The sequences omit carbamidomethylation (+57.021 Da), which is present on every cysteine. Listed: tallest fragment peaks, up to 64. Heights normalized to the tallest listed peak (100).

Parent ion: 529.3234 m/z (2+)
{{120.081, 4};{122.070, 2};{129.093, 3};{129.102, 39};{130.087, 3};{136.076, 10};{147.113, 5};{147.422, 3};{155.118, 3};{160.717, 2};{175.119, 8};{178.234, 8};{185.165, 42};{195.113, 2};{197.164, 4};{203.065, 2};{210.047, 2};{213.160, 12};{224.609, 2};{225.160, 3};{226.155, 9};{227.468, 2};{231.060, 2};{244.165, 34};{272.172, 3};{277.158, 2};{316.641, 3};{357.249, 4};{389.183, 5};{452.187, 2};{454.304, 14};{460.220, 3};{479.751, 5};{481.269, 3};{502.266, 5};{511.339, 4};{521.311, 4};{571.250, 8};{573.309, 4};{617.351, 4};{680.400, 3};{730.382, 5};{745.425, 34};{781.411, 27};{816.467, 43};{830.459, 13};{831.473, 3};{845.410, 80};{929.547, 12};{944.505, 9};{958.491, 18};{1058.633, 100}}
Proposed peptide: KLAPYQLPK
Match confidence: firm
PTMs: none; Error: -0.9 ppm; Cleavages seen: 6 of 8; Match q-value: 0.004
Ions assigned: 129.102 y1-18; 130.087 y1-17; 136.076 imm(Y); 147.113 y1; 225.160 b2-17; 226.155 y2-18; 244.165 y2; 357.249 y3; 389.183 internal PYQ; 460.220 internal APYQ; 502.266 internal PYQL; 745.425 y6; 816.467 y7; 929.547 y8

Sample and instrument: Species in the dataset: Spodoptera frugiperda and Trichoplusia ni. Experimental condition: strain: High Five; material: cells; extract: tryptic peptides, high pH reversed-phase prefractionated; method: MaxQuant Andromeda peak list, HCD FTMS. The protein sample was treated with trypsin for digestion. Fragment m/z values are singly charged equivalents where a charge could be assigned, and as recorded otherwise.